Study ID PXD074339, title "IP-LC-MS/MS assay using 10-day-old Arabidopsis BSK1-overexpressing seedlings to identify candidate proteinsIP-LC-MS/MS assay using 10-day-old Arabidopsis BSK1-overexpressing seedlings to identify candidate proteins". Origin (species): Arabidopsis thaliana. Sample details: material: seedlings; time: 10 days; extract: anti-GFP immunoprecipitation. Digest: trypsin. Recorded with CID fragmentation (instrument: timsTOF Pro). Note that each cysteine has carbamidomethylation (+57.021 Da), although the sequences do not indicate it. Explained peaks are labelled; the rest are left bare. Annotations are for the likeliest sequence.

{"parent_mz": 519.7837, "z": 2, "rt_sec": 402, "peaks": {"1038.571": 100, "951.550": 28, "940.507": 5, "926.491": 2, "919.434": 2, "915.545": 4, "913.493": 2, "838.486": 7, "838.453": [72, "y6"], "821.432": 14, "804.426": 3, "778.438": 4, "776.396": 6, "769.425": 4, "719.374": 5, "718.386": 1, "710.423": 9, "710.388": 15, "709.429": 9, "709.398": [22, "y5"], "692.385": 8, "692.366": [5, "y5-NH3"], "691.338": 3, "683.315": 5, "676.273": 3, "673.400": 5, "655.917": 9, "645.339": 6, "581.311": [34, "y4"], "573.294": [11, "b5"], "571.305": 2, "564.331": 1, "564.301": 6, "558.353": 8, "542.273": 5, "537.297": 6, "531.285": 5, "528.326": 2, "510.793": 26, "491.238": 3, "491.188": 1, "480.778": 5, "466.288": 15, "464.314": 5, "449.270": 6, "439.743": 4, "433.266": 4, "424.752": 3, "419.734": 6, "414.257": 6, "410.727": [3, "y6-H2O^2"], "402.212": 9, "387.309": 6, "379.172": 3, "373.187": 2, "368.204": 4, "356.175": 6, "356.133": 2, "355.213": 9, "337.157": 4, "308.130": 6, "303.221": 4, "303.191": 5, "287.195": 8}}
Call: SLEKDYKR (0.90)
Formula: C45H75N13O15
Calculated mass: 1037.5506 Da
Precursor error: +2.2 ppm
Intensity explained: 25%
Cleavages seen: 4 of 7
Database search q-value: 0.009
Residues the ladder does not order: S1-L2, Y6-R8